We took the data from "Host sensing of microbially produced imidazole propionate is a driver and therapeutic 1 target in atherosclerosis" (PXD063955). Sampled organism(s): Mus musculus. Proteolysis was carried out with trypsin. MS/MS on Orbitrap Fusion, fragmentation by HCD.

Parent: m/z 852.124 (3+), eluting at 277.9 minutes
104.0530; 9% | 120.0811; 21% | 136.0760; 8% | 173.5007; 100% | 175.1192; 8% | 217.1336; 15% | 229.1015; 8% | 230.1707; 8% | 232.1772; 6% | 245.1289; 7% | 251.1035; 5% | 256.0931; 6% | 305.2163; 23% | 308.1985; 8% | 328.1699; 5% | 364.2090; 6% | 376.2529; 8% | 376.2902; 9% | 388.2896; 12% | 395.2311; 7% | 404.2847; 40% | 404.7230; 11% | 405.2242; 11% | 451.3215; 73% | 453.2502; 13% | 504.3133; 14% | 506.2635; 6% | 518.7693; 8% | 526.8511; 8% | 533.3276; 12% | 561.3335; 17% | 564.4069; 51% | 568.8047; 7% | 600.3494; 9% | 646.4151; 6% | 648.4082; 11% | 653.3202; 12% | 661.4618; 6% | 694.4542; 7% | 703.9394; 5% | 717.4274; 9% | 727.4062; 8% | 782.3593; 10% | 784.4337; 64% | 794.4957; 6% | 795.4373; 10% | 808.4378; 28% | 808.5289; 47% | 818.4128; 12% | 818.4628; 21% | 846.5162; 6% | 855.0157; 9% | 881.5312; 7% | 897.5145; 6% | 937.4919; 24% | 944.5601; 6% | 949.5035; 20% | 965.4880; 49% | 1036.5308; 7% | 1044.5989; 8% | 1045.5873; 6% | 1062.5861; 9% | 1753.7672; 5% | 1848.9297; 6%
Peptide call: (+304.21)-AQGPC(+57.02)FPPLSEEEPFLK(+304.21) [secure]
Molecular formula: C105[13C]14H182N22[15N]4O33S | Calculated monoisotopic mass: 2553.3434 Da | Intensity explained: 39% | Bond coverage: 8 of 16 | Source protein: Separin (Espl1, P60330) | Order not shown by the fragments: P4-C5, P7-E13, P14-F15
Ions assigned:
* 451.3215 = y1
* 564.4069 = y2
* 965.4880 = b6
* 808.5289 = y4
* 937.4919 = a6
* 305.2163 = whole tag
* 120.0811 = imm F
* 561.3335 = b3
* 504.3133 = b2
* 818.4128 = b5
* 653.3202 = PPLSEE internal
* 795.4373 = y11(2+)
* 308.1985 = PPL internal
* 376.2529 = b1
* 694.4542 = y3-17
* 395.2311 = PPLS internal
Likely co-fragmented peptide: (+304.21)-VPFC(+57.02)PMVGSEVYSTEIK(+304.21), 3+, precursor 851.12. Ions: b3 648.4082, y4 794.4957, b4 808.4378, y5 881.5312, b6 1036.5308, y6 1044.5989